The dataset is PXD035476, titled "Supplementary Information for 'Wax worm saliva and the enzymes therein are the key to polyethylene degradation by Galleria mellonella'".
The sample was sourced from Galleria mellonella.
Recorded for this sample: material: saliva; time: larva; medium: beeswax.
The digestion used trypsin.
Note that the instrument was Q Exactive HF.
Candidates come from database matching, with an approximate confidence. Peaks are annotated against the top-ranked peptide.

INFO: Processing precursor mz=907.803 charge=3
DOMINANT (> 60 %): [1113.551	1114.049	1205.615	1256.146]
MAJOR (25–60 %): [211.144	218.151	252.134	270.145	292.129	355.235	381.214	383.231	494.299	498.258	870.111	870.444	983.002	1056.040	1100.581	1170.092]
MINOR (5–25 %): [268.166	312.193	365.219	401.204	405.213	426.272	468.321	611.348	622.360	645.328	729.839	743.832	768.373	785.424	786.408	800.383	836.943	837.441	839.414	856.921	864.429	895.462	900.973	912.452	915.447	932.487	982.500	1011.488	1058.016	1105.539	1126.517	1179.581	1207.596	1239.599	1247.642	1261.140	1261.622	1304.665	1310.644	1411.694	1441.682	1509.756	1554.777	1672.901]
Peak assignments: y2 +AK 218.151, y3 +Y 381.214, y4 +L 494.299, y5 +Q 622.360, y6 +Y 785.424, y7 +F 932.487, y9 +PA 1100.581, y13++ 786.408, y14 +T 1672.901, y14++ 836.943, y15++ +Q 900.973, y16++ +Y 982.500, y17++ +F 1056.040, y18++ +D 1113.551, y19++ +L 1170.092, y20++ +A 1205.615, y21++ +T 1256.146, y22++ +P 1304.665, y22+++ 870.111, b2 +IP 211.144, b3 +T 312.193, b4 +A 383.231, b6 +LD 611.348, b16++ 895.462, b4-H2O 365.219, b19-H2O++ 1105.539, a4 355.235, internal PTA-H2O 252.134, internal PTA 270.145, internal YQ 292.129, internal TALD 401.204, internal YQL 405.213, internal PTALD 498.258, internal PTALDF 645.328, y14++ iso1 837.441, y22+++ iso1 870.444, y16++ iso1 983.002, y18++ iso1 1114.049
Putative peptide: IPTALDFYQTSLRDPAFYQLYAK
Match confidence: 99%
PTMs: none | Calculated mass: 2720.3850 Da | Protein match: Arylphorin (LOC113516268, Q24995) | Location: 414-436 | Neutral mass: 2720.387 Da | Cleavage: one end was not made by the enzyme | Order taken from the database: S11-D14, P15-A16, A22-K23